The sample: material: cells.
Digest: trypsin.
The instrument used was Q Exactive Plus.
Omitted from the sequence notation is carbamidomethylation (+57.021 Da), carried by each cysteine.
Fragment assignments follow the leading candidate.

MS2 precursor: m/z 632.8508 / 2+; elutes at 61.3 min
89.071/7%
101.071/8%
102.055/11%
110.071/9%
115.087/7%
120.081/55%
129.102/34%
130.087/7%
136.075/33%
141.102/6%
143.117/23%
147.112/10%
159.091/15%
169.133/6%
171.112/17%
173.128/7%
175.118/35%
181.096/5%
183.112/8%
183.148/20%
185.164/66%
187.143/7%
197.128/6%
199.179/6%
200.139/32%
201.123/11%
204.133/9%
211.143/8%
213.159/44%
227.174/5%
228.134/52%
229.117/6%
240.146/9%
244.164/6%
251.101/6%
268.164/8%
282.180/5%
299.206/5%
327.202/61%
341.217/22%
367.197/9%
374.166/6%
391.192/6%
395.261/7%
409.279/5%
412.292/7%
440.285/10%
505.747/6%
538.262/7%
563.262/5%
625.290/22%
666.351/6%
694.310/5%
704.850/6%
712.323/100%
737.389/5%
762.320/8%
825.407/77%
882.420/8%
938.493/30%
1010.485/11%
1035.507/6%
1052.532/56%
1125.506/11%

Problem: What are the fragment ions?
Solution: y1 +R at 175.118, y3 +SE at 391.192, y4 +F at 538.262, y5 +S at 625.290, y6 +S at 712.323, y7 +L at 825.407, y8 +L at 938.493, y9 +N at 1052.532, b2 +VL at 213.159, b3 +N at 327.202, b4 +L at 440.285, y3-NH3 at 374.166, y6-H2O at 694.310, y9-NH3 at 1035.507, a2 at 185.164, a3 at 299.206, a4 at 412.292, int. LS-CO at 173.128, int. LS-H2O at 183.112, int. LL-CO at 199.179, int. LN-CO at 200.139, int. LS at 201.123, int. LL at 227.174, int. LN at 228.134, int. LNL at 341.217, imm(E) at 102.055, imm(F) at 120.081

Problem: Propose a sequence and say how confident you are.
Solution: VLNLLSSFSER (99%)

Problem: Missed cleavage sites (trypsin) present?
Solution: Zero missed sites.